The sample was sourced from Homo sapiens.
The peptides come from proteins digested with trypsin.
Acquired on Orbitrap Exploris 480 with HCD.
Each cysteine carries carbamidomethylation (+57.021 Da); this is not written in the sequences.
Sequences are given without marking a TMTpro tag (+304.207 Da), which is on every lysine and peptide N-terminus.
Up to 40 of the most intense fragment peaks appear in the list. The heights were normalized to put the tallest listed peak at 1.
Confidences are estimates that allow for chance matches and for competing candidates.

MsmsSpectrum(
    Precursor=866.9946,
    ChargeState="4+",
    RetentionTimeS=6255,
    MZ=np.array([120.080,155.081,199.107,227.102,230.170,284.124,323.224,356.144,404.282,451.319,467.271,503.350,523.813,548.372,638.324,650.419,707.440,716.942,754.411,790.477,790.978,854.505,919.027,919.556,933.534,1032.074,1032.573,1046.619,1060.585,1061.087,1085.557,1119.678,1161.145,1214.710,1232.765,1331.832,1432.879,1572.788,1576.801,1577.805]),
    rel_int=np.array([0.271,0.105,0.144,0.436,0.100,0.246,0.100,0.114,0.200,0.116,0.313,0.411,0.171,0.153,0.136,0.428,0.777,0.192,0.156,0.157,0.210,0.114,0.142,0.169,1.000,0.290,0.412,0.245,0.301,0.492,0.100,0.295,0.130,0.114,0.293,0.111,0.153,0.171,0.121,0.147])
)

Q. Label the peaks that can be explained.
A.
mz,ion
933.534,b6
707.440,b4
1061.087,y17^2 M+1
227.102,PE internal
650.419,b3
1032.573,y16^2 M+1
503.350,b2
1060.585,y17^2
1119.678,y8
1232.765,y9
1032.074,y16^2
120.080,immonium F
284.124,GPE internal
1046.619,b7
790.978,y12^2 M+1
404.282,b1
716.942,y11^2
919.556,y6
790.477,y12^2
1432.879,y11
548.372,y2
199.107,PE-28 internal
919.027,y14^2
451.319,y1
1214.710,b9-18
356.144,PEE internal
854.505,y13^2
1331.832,y10
155.081,GP internal

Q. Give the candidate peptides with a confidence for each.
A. VVFGPELVSLGPEEQFTVLSLSAGRPK - 0.99

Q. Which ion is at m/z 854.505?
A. The ion y13^2 accounts for m/z 854.505: the last 13 residues (QFTVLSLSAGRPK), charge 2+.

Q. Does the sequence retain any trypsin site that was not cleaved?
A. Zero missed sites.

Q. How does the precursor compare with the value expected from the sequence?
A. That is an error of -2.4 ppm, since the calculated m/z is 866.9967.